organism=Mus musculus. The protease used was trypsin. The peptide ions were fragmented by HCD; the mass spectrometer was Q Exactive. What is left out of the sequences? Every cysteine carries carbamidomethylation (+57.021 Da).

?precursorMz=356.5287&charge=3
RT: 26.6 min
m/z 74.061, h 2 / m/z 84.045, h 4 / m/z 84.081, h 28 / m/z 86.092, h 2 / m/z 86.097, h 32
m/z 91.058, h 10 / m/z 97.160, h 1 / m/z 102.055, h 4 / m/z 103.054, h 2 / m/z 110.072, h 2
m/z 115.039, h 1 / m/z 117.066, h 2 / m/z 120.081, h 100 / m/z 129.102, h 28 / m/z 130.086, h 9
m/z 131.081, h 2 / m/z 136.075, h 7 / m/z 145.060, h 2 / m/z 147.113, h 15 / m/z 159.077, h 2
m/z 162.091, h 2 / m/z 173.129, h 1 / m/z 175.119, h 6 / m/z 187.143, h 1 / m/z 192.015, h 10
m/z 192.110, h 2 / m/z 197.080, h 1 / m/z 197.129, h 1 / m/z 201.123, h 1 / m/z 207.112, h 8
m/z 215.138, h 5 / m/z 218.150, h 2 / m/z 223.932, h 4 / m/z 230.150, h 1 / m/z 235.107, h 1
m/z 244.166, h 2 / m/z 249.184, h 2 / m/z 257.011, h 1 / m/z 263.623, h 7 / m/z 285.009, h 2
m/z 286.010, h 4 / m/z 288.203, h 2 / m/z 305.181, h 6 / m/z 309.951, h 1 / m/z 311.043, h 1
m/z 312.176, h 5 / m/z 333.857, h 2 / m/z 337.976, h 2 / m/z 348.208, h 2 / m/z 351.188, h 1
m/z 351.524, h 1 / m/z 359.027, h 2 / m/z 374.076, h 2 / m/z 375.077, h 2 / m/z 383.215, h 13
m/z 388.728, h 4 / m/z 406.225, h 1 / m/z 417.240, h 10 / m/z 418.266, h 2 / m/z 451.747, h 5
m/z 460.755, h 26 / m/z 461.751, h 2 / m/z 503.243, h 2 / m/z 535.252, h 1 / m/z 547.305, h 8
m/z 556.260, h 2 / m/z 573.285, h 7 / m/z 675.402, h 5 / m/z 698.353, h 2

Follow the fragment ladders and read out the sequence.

Converting the precursor at m/z 356.5287 (3+) to neutral mass gives 1066.564 Da.

We read the y series from the C-terminus, starting from water plus a proton (19.018):
y1 147.113: +128.095 = K
y2 218.150: +71.037 = A
y3 305.181: +87.031 = S
y4 418.266: +113.085 = L/I
y5 547.305: +129.039 = E
y6 675.402: +128.097 = K
Mass difference, last y ion to MH+: 392.17 = an unassigned stretch

That gives [392.17]KELSAK; these steps do not settle the rest. L stands for leucine or isoleucine, which have the same mass.

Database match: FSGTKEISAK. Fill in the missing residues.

392.17 Da is FSGT, whose residues add up to 392.170.
Peptide mass: 1066.566 Da (calculated).

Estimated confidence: confident
Annotation: Imm-F (120.081), Imm-L/I (86.097), y1-H2O+ (129.102), Imm-K-NH3 (84.081), y9++ (460.755), y1+ (147.113), y8++ (417.240), y1-NH3+ (130.086), y5+ (547.305), a2+ (207.112), y3+ (305.181), y6+ (675.402), y9-H2O++ (451.747), y7++ (388.728), Imm-E (102.055), Imm-E-H2O (84.045), y4+ (418.266), y1++ (74.061), y2+ (218.150), int(GT-CO) (131.081), int(SG-CO) (117.066), int(GT) (159.077), int(SG) (145.060), y2-NH3+ (201.123), b2+ (235.107), int(TK) (230.150)